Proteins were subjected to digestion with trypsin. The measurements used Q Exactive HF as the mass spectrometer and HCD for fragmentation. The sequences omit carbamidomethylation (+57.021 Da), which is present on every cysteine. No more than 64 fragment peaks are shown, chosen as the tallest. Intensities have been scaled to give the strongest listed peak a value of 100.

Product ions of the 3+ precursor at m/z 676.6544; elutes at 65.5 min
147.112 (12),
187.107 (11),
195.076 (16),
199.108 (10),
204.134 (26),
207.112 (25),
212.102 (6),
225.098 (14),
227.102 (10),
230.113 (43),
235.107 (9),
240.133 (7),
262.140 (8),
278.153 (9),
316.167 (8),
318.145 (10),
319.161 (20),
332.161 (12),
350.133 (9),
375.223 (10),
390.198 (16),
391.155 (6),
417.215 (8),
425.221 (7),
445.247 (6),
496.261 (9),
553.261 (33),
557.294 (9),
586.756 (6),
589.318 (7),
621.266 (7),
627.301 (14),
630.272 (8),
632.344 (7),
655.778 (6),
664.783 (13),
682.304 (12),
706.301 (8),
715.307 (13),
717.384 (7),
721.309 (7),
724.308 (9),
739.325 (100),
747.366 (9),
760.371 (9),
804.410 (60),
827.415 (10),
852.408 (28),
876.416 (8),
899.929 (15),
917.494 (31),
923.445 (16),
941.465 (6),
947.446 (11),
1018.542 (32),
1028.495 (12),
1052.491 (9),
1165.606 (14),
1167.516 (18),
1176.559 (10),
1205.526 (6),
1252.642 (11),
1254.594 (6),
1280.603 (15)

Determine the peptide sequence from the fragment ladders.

The precursor m/z of 676.6544 at charge 3+ translates to a neutral mass of 2026.941 Da.

Here is the y series, read from the C-terminus and starting from water plus a proton (19.018):
y1 147.112: +128.094 = K
y2 204.134: +57.022 = G
y3 319.161: +115.027 = D
y4 390.198: +71.037 = A
y5 553.261: +163.063 = Y
y6 682.304: +129.043 = E
y7 739.325: +57.021 = G
y8 852.408: +113.083 = L/I
y9 923.445: +71.037 = A
y10 1052.491: +129.046 = E
y11 1167.516: +115.025 = D
y12 1280.603: +113.087 = L/I
MH+ exceeds the last y ion by 747.35, corresponding to a gap, left open

b series, N-terminal end first, starting from the mass of a proton (1.007):
b2 230.113: +229.106 = a gap that could be Q + T
b? 1176.559: +946.446 = a gap, left open

b 230.113 plus y 1280.603 differs from the neutral mass plus two protons by 518.24 = a gap, left open

The steps fix <gap 229.106><gap 518.24>LDEALGEYADGK, where a mass stands for residues that they leave open. L is written for L/I.

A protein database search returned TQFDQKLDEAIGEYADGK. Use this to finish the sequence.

TQ weighs 229.106, for the gap of 229.106.
FDQK weighs 518.249, for the gap of 518.24.
Peptide mass: 2026.948 Da (calculated).

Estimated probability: 99%
Labelled peaks:
ion	m/z
y1+	147.112
y2-NH3+	187.107
y2+	204.134
internal YA-CO	207.112
b2-H2O+	212.102
b2+	230.113
internal YA	235.107
y3+	319.161
internal GEY	350.133
y4+	390.198
y5+	553.261
y6+	682.304
y7-H2O+	721.309
y7+	739.325
y14-NH3++	760.371
y8+	852.408
y16++	899.929
y9+	923.445
y10+	1052.491
y11+	1167.516
b10+	1176.559
y12+	1280.603
Likely co-fragmented peptide: VSFTISQDVLDK, charge 2, m/z 676.36; its peaks: y2+ 262.140, y3+ 375.223, y5+ 589.318, y7+ 804.410, y8+ 917.494, y9+ 1018.542, y10+ 1165.606, y11+ 1252.642